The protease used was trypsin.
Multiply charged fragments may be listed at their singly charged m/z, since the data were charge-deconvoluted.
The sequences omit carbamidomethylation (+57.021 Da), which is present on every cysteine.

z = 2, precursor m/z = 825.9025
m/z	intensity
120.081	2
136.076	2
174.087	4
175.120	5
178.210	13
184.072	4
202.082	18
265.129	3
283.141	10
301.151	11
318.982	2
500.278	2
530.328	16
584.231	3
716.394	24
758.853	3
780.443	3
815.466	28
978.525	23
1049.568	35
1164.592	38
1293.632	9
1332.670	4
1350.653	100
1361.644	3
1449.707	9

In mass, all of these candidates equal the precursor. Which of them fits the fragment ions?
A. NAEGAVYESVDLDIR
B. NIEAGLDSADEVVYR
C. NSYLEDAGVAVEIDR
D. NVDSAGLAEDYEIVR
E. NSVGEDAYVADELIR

Answer: E

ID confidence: very high
Assignments:
mz,ion
136.076,imm. Y
174.087,a2+
175.120,y1+
184.072,b2-H2O+
202.082,b2+
283.141,b3-H2O+
301.151,b3+
530.328,y4+
584.231,b6-H2O+
716.394,y6+
815.466,y7+
978.525,y8+
1049.568,y9+
1164.592,y10+
1293.632,y11+
1350.653,y12+